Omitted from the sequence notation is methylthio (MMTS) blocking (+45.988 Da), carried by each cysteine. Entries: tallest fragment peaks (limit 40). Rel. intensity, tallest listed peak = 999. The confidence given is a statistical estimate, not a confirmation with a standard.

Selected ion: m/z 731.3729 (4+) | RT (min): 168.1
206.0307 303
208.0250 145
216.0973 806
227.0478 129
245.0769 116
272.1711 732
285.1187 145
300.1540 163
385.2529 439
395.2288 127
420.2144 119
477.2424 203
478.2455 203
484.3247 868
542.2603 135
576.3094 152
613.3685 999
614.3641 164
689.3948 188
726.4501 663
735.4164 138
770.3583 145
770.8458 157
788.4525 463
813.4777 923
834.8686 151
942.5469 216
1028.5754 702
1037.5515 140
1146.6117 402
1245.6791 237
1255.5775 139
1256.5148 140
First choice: EGILM(ox)AVDHLDDVDEILSQSLEVIPR
Confidence in the match: 90%
Mods: oxidation on M5
Protein match: Acetyl-CoA carboxylase (ACC1, Q00955)
Taxon: Saccharomyces cerevisiae
Residues the ladder does not order: E1-I3, L4-A6, V7-D14, S18-Q19, P25-R26
Fragment assignments:
ion	m/z
internal SQ	216.10
internal DE	245.08
y2	272.17
b3	300.15
y3	385.25
b4-H2O	395.23
y4	484.32
b5-H2O	542.26
y5	613.37
y6	726.45
b14++	770.36
y7	813.48
b15++	834.87
y9	1028.58
y20++	1146.61

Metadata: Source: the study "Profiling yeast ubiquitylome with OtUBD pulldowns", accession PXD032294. The sample under study is from Saccharomyces cerevisiae. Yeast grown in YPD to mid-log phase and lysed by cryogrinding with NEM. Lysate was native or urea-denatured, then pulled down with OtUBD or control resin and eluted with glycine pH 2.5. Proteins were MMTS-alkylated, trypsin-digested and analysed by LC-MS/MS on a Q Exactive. Recorded for this sample: material: whole cell lysate, affinity pulldown eluate; medium: YPD; time: mid-exponential phase. The peptides come from proteins digested with trypsin. Analysis was carried out on Q Exactive.